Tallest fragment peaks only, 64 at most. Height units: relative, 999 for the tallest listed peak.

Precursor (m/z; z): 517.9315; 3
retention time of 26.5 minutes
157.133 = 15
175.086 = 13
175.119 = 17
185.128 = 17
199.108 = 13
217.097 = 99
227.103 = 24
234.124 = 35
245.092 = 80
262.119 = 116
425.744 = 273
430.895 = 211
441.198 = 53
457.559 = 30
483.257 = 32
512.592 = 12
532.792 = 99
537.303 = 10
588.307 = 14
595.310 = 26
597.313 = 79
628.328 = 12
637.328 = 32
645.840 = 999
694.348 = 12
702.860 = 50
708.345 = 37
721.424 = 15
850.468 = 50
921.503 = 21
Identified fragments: {"y(1) +R": 175.119, "y(4) +PHW": 595.310, "y(6)++ +VR": 425.744, "y(7)++ +D": 483.257, "y(8)++ +V": 532.792, "y(9)++ +E": 597.313, "y(10)++ +P": 645.840, "y(10)+++": 430.895, "y(11)++ +N": 702.860, "b(2) +FN": 262.119, "y(9)-H2O++": 588.307, "y(10)-NH3++": 637.328, "y(11)-NH3++": 694.348, "b(2)-NH3": 245.092, "a(2)": 234.124, "int PE-CO": 199.108, "int PE": 227.103, "int PEVD": 441.198}
Rank 1: FNPEVDVRPHWR [99%]
Modifications: none; Theoretical neutral mass: 1550.7742 Da; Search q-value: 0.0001; Protein: Fumarate reductase iron-sulfur subunit (sdhB, A0A0D8FTF3); Neutral mass: 1550.773 Da

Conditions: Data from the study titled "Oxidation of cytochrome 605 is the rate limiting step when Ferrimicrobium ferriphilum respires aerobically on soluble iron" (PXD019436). Species sampled: Ferrimicrobium acidiphilum DSM 19497. Sample conditions: run type: fraction series; strain: DSM 19497; material: cells; fraction: basic reverse phase fraction 10. enzyme=trypsin. Acquisition details: instrument Orbitrap Fusion, fragmentation HCD.